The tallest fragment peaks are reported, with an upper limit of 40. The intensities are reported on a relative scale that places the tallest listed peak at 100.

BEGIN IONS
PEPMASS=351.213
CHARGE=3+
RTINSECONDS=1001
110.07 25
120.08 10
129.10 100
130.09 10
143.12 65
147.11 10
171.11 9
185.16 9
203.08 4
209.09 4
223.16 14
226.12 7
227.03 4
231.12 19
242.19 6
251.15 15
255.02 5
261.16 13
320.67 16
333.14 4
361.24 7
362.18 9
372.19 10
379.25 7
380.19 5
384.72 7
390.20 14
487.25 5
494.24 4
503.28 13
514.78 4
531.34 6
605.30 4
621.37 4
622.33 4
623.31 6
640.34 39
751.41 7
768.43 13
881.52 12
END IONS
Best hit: AVLKHIENK, almost certain
Modified residues: none
Elemental formula: C47H82N14O13
Theoretical neutral mass: 1050.6186 Da
Protein match: Vacuolar protein sorting-associated protein 11 homolog (VPS11, Q9H270)
Protein positions: 740-748
Protein's organism: Homo sapiens
Residues the ladder does not order: A1-V2
Assignments: y1-H2O = 129.10, a2 = 143.12, y5 = 640.34, immonium H = 110.07, y5 2+ = 320.67, internal HI = 251.15, internal HI-CO = 223.16, y3 = 390.20, y2 = 261.16, y4 = 503.28, y6 = 768.43, y7 = 881.52, y3-H2O = 372.19, y1-NH3 = 130.09, y1 = 147.11, b2 = 171.11, internal HIE-H2O = 362.18, y6-NH3 = 751.41, y6 2+ = 384.72, internal LKH = 379.25, internal LK = 242.19, b5-H2O = 531.34, y5-NH3 = 623.31, internal HIE = 380.19, y5-H2O = 622.33, internal HIEN = 494.24

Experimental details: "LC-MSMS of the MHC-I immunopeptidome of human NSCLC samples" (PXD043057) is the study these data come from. Sample source (organism): Homo sapiens. No protease step here; the peptides were measured undigested. The instrument was orbitrap.